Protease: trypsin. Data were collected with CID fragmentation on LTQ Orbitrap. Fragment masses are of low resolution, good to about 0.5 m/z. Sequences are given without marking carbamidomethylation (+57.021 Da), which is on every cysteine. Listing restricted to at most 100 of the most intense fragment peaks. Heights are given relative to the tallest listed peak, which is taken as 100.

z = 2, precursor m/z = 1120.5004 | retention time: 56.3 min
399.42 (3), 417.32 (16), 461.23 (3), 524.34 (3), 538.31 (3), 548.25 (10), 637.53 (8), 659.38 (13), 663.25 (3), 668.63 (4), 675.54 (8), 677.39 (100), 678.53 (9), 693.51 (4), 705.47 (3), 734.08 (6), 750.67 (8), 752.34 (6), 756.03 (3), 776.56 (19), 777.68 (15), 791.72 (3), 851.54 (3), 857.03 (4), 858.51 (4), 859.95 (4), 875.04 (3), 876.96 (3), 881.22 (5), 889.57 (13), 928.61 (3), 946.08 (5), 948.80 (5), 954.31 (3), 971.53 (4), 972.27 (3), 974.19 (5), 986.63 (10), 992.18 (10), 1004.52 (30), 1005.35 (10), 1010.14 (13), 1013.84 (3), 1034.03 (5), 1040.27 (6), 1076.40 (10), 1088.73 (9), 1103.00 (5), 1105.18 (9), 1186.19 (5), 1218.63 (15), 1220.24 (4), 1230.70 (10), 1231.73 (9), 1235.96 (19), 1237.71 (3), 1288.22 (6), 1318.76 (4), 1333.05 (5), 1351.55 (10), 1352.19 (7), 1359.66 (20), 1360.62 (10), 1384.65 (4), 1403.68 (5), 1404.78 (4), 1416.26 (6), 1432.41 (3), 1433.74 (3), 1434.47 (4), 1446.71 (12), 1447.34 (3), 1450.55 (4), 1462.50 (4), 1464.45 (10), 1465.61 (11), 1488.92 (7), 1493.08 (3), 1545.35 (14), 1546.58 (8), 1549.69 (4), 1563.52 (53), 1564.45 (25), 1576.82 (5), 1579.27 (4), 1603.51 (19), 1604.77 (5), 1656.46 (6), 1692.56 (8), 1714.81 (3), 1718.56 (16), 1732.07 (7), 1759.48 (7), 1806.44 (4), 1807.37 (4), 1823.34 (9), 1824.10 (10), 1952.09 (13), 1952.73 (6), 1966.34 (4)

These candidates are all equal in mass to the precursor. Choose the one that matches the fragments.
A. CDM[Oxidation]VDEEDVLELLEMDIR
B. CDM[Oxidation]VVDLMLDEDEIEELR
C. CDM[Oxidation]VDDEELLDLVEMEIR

C
Per candidate, the matched b and y ions number 13 for A, 7 for B and 23 for C.

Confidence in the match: 0.99
Peak identities: 677.39 is y5, 1563.52 is b13, 1004.52 is y8, 1564.45 is b13 13C, 1359.66 is y11, 1603.51 is y13, 776.56 is y6, 1718.56 is y14, 417.32 is y3, 1218.63 is b10-H2O, 889.57 is y7, 1010.14 is b8, 659.38 is y5-H2O, 1446.71 is b12-H2O, 986.63 is y8-H2O, 548.25 is y4, 992.18 is b8-H2O, 1360.62 is y11 13C, 1230.70 is y10, 1351.55 is b11, 1005.35 is y8 13C, 1464.45 is b12, 678.53 is y5 13C, 1231.73 is y10 13C, 1692.56 is b14, 1488.92 is y12, 734.08 is b6-H2O, 752.34 is b6, 1952.73 is b16, 881.22 is b7, 859.95 is y14++